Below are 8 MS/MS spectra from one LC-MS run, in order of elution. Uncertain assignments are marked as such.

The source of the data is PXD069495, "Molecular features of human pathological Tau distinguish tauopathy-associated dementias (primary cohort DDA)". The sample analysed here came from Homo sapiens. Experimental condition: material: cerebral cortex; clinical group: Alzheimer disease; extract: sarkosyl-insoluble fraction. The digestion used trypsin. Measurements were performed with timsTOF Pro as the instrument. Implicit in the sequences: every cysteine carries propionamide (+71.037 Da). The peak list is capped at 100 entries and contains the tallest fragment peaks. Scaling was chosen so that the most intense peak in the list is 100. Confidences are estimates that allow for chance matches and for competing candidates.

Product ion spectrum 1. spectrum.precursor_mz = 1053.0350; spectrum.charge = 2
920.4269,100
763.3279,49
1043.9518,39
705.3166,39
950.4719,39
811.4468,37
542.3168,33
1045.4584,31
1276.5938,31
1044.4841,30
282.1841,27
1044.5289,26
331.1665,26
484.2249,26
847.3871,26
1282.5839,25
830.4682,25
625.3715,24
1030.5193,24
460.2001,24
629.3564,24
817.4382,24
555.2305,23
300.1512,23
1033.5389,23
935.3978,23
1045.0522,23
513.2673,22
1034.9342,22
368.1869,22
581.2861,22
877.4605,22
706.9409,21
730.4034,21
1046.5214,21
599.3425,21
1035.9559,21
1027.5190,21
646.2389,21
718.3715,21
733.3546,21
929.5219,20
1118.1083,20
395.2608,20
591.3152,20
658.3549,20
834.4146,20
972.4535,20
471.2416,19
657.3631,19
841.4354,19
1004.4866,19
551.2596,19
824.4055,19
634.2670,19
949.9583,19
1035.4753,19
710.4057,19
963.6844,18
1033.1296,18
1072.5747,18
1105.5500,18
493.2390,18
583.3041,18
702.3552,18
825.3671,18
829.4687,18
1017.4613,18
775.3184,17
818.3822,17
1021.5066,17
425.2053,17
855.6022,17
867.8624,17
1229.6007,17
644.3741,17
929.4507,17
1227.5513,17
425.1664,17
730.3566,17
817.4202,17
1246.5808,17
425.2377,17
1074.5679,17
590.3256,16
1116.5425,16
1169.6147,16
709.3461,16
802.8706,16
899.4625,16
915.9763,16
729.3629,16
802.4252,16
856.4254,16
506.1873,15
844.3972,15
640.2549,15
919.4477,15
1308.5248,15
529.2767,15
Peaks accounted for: nothing assigned
Putative peptide: unknown

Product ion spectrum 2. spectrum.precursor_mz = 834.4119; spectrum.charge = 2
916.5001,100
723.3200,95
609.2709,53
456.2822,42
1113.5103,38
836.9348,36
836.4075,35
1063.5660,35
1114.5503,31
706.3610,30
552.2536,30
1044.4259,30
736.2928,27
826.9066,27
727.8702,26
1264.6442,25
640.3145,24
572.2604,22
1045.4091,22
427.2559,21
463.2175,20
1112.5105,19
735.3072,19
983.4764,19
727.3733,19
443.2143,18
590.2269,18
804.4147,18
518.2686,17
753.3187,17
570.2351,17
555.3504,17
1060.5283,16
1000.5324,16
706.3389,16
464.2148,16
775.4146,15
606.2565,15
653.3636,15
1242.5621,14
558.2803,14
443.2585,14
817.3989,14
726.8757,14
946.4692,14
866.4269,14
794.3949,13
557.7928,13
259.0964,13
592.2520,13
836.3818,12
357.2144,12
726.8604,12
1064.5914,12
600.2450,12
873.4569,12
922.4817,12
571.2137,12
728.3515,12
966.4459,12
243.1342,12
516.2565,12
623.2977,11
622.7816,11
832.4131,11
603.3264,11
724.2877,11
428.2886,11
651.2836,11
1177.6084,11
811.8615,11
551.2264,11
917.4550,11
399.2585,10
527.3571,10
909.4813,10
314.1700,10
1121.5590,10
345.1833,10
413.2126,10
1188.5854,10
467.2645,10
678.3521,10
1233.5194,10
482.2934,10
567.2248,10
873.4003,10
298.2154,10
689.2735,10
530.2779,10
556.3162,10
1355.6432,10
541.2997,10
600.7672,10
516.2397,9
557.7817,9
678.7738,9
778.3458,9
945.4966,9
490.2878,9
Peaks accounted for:
y_7	723.3200
y_6	609.2709
y_8	836.4075
y_5	552.2536
b_4	427.2559
y_10	1112.5105
y_9	983.4764
a_7	804.4147
y_6-NH3	592.2520
y_9-NH3	966.4459
b_7	832.4131
a_4	399.2585
b_3	314.1700
b_8	945.4966
Putative peptide: LAELEEFINGPNNAH (prob. 99%)

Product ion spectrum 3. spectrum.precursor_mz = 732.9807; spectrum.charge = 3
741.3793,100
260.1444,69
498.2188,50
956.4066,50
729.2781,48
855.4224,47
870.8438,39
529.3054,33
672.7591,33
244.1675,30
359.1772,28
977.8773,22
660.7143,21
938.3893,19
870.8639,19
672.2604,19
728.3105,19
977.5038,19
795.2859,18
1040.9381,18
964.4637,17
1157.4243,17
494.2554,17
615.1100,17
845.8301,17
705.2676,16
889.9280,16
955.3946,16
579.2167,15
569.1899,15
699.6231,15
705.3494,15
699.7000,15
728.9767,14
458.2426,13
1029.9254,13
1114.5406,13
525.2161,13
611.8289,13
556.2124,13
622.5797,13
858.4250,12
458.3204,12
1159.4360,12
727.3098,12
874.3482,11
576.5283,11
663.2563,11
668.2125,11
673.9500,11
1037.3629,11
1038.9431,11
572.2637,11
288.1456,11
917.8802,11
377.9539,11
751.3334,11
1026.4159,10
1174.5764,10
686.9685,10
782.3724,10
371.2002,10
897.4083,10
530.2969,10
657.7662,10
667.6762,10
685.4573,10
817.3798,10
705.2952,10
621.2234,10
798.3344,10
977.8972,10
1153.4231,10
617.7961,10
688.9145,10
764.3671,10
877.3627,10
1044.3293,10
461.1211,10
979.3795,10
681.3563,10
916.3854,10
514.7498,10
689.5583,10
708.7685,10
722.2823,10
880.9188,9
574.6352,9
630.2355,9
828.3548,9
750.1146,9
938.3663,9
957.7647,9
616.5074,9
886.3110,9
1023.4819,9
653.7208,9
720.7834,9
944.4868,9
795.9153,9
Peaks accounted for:
y_7	741.3793
a_2	260.1444
int(PDGID)	498.2188
y_8	855.4224
y_5	529.3054
y_2	244.1675
b_3	359.1772
y_18^2	955.3946
b_4	458.2426
precursor-NH3^3	727.3098
y_9-H2O	1023.4819
Putative peptide: CIAVGESDGSIWNPDGIDPK and an iron(III) ion in place of three protons (+52.911 Da), position not fixed by the fragments (prob. 40%)

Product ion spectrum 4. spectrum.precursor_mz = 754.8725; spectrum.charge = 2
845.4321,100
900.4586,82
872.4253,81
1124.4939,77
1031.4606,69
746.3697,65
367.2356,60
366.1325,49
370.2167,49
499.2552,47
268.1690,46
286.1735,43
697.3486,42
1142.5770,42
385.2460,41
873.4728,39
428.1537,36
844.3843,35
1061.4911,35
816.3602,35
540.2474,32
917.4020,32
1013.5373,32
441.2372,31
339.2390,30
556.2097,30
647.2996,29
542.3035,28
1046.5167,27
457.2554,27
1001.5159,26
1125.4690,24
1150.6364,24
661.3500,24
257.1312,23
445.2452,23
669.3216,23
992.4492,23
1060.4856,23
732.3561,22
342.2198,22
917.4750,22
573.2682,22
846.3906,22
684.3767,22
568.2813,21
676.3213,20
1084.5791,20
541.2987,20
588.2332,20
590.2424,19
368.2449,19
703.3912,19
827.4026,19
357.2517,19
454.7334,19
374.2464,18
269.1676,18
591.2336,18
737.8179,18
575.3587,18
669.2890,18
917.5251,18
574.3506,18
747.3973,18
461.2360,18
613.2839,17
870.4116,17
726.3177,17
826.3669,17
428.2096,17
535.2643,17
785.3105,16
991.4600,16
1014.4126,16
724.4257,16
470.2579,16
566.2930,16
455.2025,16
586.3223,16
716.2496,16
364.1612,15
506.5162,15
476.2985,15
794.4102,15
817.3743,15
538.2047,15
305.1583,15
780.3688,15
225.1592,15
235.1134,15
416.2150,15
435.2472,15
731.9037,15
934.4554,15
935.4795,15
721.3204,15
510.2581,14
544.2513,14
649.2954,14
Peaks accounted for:
y_9	1124.4939
b_4-H2O	367.2356
b_3-H2O	268.1690
b_3	286.1735
b_4	385.2460
y_3	428.1537
y_4	556.2097
a_4	357.2517
y_6	785.3105
b_7	724.4257
y_4-H2O	538.2047
y_6-CH4SO	721.3204
Putative peptide: ALTVPELTQQM[+15.9949]FD (prob. 60%)

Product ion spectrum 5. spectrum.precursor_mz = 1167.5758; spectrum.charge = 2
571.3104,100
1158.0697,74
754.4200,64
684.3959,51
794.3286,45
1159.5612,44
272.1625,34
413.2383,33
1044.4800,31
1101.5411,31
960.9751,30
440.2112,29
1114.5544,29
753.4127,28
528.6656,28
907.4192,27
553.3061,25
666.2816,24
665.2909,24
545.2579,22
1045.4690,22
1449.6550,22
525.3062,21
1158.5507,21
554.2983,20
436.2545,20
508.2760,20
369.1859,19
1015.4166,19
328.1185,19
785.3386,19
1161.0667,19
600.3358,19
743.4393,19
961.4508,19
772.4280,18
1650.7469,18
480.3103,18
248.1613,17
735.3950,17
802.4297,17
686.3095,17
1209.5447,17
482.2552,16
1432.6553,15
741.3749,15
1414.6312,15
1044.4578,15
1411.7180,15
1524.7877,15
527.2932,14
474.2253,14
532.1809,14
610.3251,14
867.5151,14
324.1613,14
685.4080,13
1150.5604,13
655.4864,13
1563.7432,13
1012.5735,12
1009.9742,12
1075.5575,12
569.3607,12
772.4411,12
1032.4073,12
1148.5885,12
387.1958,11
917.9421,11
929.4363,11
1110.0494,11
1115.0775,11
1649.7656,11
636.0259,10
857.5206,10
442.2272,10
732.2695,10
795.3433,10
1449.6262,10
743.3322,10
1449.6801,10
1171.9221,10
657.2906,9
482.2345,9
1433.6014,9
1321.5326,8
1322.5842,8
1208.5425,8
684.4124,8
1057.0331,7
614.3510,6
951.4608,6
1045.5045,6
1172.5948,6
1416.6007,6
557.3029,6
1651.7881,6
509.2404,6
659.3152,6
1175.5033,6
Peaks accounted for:
b_6	571.3104
b_7	684.3959
y_6	794.3286
a_3	272.1625
b_4	413.2383
y_8	1044.4800
y_19-NH3^2	1101.5411
b_8-H2O	753.4127
y_7	907.4192
b_6-H2O	553.3061
y_5	665.2909
precursor-H2O^2	1158.5507
y_16^2	961.4508
y_13	1650.7469
y_2	248.1613
b_5-H2O	482.2552
y_4-NH3	474.2253
b_10	1012.5735
y_15^2	917.9421
y_19^2	1110.0494
y_11-NH3	1433.6014
y_10	1322.5842
Putative peptide: DALLSALSIQN[+0.9840]YHLECNETK (prob. 75%)

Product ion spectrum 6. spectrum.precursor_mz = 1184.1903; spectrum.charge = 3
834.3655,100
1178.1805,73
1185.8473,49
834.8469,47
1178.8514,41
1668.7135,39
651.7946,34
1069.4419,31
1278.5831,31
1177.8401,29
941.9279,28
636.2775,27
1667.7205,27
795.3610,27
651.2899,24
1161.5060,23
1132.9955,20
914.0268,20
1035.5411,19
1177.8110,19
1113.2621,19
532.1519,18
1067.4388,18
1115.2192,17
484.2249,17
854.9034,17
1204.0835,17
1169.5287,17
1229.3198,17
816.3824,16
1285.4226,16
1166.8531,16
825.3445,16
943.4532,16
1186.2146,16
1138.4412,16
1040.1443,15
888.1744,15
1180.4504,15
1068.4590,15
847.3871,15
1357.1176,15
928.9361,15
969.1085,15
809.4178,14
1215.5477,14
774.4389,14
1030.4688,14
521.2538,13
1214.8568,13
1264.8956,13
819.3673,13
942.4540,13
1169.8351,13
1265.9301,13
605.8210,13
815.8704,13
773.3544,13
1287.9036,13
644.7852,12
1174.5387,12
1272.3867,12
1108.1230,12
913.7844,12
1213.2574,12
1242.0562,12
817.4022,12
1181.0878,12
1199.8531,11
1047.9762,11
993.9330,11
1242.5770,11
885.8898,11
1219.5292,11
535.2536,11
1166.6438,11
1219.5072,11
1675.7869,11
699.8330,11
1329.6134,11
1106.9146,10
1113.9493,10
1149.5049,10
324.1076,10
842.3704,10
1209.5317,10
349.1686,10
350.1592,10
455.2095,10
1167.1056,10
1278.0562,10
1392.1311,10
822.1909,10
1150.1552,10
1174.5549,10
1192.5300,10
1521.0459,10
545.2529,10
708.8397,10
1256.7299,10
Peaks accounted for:
y_16^2	834.3655
precursor-H2O^3	1178.1805
y_16+i	1668.7135
b_12^2	651.7946
y_5	636.2775
y_16	1667.7205
b_14^2	795.3610
y_10	1067.4388
y_19^2	1068.4590
b_25^2	1357.1176
y_4	521.2538
b_18^2	1047.9762
b_22^2	1242.5770
b_5	535.2536
y_22-NH3^2	1209.5317
y_2	349.1686
b_26-NH3^2	1392.1311
Putative peptide: QTFTGHESDIN[+0.9840]AICFFPNGNAFATGSDDATCR (prob. 35%); or QTFTGHESDINAICFFPN[+0.9840]GNAFATGSDDATCR (prob. 20%); or QTFTGHESDINAICFFPNGNAFATGSDDATCR at M+1 (prob. 20%)

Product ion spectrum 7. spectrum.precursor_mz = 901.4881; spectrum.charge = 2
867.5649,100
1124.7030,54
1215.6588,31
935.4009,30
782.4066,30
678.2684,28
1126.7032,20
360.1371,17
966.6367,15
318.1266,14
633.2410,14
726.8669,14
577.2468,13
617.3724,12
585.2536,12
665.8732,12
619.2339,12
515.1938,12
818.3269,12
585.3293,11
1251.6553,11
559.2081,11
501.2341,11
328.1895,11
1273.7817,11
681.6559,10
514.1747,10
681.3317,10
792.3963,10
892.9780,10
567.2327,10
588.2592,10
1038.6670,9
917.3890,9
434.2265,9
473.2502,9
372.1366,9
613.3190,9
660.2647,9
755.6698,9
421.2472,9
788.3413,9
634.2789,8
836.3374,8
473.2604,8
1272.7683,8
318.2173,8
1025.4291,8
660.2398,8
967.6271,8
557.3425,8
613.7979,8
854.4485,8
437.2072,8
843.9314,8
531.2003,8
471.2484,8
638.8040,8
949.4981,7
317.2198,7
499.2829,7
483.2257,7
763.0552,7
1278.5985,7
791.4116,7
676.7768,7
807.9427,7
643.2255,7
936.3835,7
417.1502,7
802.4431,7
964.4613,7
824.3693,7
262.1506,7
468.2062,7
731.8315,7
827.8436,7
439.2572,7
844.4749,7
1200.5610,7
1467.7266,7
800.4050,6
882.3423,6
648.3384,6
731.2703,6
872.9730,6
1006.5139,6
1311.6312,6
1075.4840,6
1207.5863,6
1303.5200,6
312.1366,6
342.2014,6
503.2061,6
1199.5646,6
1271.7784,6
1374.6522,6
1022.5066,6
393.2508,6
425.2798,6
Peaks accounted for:
y_8	867.5649
y_11	1124.7030
b_10	935.4009
b_7	678.2684
int(CGQ)	360.1371
y_9	966.6367
b_9-H2O	818.3269
b_6-NH3	514.1747
precursor-NH3^2	892.9780
b_10-H2O	917.3890
b_7-H2O	660.2647
b_9	836.3374
b_6	531.2003
y_3	317.2198
y_16^2	844.4749
b_15-H2O	1467.7266
y_17^2	872.9730
a_6	503.2061
y_12	1271.7784
Putative peptide: GGGCGQFSAVPLNLIGLK (prob. 90%)

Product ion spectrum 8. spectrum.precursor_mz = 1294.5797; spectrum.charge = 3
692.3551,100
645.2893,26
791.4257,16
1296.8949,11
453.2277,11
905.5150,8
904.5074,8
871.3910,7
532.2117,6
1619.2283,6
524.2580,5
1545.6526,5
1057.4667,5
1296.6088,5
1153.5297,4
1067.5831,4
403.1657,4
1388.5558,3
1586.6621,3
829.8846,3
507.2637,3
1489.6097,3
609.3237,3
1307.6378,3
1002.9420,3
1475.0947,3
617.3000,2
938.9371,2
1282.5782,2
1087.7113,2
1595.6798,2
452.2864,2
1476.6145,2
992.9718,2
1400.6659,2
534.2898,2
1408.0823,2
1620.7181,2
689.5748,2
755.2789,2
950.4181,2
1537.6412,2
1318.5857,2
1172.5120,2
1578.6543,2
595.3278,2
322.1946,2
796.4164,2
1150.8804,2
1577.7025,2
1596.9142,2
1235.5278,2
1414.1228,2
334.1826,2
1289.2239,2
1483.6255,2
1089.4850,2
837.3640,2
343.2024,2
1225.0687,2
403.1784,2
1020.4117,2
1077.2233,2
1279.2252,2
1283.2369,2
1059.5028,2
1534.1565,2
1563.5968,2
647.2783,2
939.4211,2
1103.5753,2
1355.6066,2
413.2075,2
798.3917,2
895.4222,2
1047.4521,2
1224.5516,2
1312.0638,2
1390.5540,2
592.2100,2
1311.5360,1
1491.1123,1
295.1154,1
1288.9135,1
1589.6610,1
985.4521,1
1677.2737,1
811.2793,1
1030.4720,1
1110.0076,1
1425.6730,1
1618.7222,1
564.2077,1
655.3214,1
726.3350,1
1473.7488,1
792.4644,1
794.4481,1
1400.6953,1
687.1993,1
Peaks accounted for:
y_6	692.3551
b_5	645.2893
y_7	791.4257
y_3	453.2277
y_8+i	905.5150
y_8	904.5074
b_7	871.3910
b_4	532.2117
y_29^2+i	1619.2283
y_4	524.2580
b_8	1057.4667
y_11-NH3	1296.6088
y_9	1067.5831
b_3	403.1657
y_15^2	829.8846
int(MYLV)	507.2637
a_5	617.3000
y_12	1400.6659
y_9^2	534.2898
b_10	1318.5857
y_25^2	1355.6066
y_23^2	1224.5516
y_29^2	1618.7222
Putative peptide: CVEELPEWNFDGSSTLQSEGSNSDMYLVPAAMFR at M+1 (prob. 60%); or CVEELPEWN[+0.9840]FDGSSTLQSEGSNSDMYLVPAAMFR (prob. 15%); or CVEELPEWNFDGSSTLQSEGSN[+0.9840]SDMYLVPAAMFR (prob. 5%)